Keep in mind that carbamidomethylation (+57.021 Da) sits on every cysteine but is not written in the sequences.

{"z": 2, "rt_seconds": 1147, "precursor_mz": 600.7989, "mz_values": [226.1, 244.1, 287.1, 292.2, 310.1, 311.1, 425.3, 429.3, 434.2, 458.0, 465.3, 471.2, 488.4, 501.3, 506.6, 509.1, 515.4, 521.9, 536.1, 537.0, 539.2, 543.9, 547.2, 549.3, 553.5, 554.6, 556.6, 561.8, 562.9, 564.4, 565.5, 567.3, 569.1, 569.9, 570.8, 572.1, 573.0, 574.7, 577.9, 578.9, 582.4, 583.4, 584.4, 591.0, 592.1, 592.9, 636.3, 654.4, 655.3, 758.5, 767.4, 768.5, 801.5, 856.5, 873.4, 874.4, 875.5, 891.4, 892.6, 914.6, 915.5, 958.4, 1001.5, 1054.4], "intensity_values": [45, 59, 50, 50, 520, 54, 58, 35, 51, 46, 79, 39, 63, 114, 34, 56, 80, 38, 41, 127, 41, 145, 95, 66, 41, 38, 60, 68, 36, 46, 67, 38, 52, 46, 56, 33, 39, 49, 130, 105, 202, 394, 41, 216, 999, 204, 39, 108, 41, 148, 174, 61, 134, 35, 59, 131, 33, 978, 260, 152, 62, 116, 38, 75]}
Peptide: NGDFITKDYK
ID confidence: 99%
Elemental formula: C54H81N13O18
Monoisotopic mass: 1199.5823 Da
Mass error: +0.8 ppm
Matched intensity: 56%
Backbone bonds with an ion: 7 of 9
Neutral mass: 1199.583 Da
Ion assignments:
287.1  b3
292.2  y2-18
310.1  y2
425.3  y3
434.2  b4
543.9  y9^2+
547.2  b5
592.1  parent-18^2+
636.3  y5-18
654.4  y5
655.3  y5 isotope
758.5  b7-18
767.4  y6
768.5  y6 isotope
873.4  b8-18
874.4  b8-17
875.5  b8-17 isotope
891.4  b8
892.6  b8 isotope
914.6  y7
915.5  y7 isotope
1054.4  b9

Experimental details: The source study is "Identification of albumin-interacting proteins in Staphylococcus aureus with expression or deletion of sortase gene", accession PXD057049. This sample is of Staphylococcus aureus origin. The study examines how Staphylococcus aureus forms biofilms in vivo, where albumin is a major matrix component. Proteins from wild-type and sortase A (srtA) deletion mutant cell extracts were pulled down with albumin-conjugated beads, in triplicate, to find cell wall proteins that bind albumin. Sample details: genotype: srtA deletion; treatment: albumin bait; extract: albumin pull-down. Enzyme used for proteolysis: trypsin. Tandem mass spectra were obtained on LTQ Orbitrap Elite by means of CID fragmentation. Fragment m/z values are accurate only to about 0.5.